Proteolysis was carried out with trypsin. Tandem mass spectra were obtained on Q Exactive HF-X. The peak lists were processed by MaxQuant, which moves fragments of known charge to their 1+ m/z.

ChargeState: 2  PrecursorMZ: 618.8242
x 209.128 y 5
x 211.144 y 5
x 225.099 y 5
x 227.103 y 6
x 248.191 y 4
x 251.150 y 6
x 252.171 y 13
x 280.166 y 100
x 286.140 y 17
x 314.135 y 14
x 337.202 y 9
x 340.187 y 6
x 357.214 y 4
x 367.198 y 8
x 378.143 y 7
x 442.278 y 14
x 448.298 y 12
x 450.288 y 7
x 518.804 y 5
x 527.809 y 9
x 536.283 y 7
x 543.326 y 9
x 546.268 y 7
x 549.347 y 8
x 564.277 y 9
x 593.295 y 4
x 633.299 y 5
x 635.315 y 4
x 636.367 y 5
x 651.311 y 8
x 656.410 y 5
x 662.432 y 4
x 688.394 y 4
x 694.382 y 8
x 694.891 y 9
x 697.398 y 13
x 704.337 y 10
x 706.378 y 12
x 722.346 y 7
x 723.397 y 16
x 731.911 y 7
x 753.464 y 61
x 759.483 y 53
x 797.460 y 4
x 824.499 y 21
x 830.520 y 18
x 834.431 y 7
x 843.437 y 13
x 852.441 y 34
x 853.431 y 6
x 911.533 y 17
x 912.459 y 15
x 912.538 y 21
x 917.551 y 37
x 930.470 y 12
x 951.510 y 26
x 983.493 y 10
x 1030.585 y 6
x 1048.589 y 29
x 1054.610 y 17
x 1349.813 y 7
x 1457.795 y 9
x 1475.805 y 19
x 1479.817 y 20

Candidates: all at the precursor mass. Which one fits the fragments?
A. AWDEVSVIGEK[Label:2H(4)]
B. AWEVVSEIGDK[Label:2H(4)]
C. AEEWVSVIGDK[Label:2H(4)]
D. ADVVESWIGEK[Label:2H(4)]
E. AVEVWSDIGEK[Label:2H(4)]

Option D: ADVVESWIGEK[Label:2H(4)]. Matched b and y ion counts: 3 for A, 0 for B, 0 for C, 7 for D and 2 for E.

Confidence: confident
Annotated peaks:
mz,ion
852.441,y7
951.510,y8
286.140,b3
723.397,y6
706.378,y6-NH3
337.202,y3
367.198,b4-H2O
834.431,y7-H2O
450.288,y4
636.367,y5